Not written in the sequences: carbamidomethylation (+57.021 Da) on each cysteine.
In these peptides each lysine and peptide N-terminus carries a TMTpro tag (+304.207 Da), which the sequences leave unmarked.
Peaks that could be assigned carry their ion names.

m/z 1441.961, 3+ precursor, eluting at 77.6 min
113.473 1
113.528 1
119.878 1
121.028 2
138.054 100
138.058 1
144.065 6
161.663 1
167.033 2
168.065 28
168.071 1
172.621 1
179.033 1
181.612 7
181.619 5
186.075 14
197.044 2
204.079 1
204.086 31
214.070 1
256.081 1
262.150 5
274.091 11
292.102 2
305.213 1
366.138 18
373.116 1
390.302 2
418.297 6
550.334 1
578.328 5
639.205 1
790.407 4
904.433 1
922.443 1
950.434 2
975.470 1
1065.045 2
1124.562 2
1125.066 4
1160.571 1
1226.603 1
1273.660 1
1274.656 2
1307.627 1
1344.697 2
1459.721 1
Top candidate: no confident match
Measured neutral mass: 4322.861 Da

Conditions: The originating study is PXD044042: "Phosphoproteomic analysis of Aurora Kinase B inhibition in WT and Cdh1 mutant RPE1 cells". Species: Homo sapiens. Urea lysis, reduction/alkylation, LysC/trypsin digestion, TMT16 labelling, pooling, Fe-NTA phosphopeptide enrichment, StageTip desalting; hrMS2 on Orbitrap Eclipse (flow-through fractionated by basic reverse phase for RTS-SPS-MS3). Sample details: strain: RPE1; material: cells; tmt mix: wild type and Cdh1 mutant, barasertib and untreated. Digestion protease: trypsin. The spectra come from Orbitrap Eclipse, and fragmentation was by HCD.